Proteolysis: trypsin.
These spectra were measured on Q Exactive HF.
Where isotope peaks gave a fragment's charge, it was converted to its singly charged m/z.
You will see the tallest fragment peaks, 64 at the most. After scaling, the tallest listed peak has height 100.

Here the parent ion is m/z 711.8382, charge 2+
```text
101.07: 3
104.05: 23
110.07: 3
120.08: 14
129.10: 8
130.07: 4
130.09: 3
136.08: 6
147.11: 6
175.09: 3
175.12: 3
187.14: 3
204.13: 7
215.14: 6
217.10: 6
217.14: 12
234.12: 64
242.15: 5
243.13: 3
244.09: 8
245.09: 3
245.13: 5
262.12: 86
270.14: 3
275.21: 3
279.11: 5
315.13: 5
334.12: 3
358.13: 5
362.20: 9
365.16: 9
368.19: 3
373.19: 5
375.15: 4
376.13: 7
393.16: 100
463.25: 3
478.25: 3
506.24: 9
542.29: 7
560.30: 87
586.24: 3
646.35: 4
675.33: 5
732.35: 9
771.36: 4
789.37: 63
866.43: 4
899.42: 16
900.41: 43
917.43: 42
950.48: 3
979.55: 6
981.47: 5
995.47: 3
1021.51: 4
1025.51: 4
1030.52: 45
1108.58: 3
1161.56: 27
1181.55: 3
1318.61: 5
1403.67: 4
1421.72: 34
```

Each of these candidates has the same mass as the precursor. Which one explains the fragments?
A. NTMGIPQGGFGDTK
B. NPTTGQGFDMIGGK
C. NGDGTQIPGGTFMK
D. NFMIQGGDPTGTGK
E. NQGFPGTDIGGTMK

The peptide is NFMIQGGDPTGTGK (D). Per candidate, the matched b and y ions number 1 for A, 2 for B, 1 for C, 14 for D and 1 for E.

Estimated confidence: very high
Annotated peaks: b3 = 393.16, y6 = 560.30, b2 = 262.12, a2 = 234.12, y9 = 789.37, y11 = 1030.52, y10-NH3 = 900.41, y10 = 917.43, y12 = 1161.56, Imm-M = 104.05, y10-H2O = 899.42, Imm-F = 120.08, MI-CO internal = 217.14, y8 = 732.35, a3 = 365.16, y4 = 362.20, b4 = 506.24, y1-H2O = 129.10, y2 = 204.13, y6-H2O = 542.29, b3-NH3 = 376.13, y1 = 147.11, MI internal = 245.13, y7 = 675.33, FM internal = 279.11, IQ internal = 242.15, MIQ internal = 373.19, b3-H2O = 375.15, y9-H2O = 771.36, Imm-Q = 101.07, y1-NH3 = 130.09, a4 = 478.25, b2-NH3 = 245.09, y5 = 463.25